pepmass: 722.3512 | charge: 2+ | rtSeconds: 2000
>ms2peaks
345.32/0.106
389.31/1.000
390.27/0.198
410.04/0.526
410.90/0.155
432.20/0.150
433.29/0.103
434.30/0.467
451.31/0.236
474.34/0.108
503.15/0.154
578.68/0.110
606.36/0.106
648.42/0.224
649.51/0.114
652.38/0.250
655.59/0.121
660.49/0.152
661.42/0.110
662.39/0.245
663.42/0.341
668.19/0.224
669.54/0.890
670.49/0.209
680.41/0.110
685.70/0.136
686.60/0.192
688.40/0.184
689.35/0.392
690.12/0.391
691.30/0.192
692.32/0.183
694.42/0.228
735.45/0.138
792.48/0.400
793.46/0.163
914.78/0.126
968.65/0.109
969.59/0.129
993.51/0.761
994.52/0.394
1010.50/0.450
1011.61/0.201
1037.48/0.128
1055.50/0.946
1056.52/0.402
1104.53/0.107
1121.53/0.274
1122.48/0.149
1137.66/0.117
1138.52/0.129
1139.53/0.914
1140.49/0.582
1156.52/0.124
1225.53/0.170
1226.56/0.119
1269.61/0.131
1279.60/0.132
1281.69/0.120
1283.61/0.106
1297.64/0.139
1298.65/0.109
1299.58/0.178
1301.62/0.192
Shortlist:
* (+304.21)-EW(+31.99)GSGSDTLR | highly likely, 90%
Bonds covered: 7 of 9
Ion assignments: y3 389.31; b7 1055.50; y9-NH3 993.51; b1 434.30; y9 1010.50; b7 M+1 1056.52; y8 792.48; y9-NH3 M+1 994.52; b2 652.38; y6 648.42; y9 M+1 1011.61; y3 M+1 390.27; y8 M+1 793.46; y7 735.45; b9 1269.61; b8-H2O 1138.52; b7-H2O 1037.48; b8 1156.52; y6 M+1 649.51

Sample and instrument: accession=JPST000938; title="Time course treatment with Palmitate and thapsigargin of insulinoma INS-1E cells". The sample comes from Rattus rattus. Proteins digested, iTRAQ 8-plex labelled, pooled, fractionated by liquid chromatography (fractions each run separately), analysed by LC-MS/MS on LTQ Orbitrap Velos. Experimental condition: material: INS-1E insulinoma cells; strain: INS-1E. The peptides come from proteins digested with trypsin. Instrument used: LTQ Orbitrap Velos. Fragmentation used: CID. Fragments were measured at unit resolution, so match them within 0.5 m/z.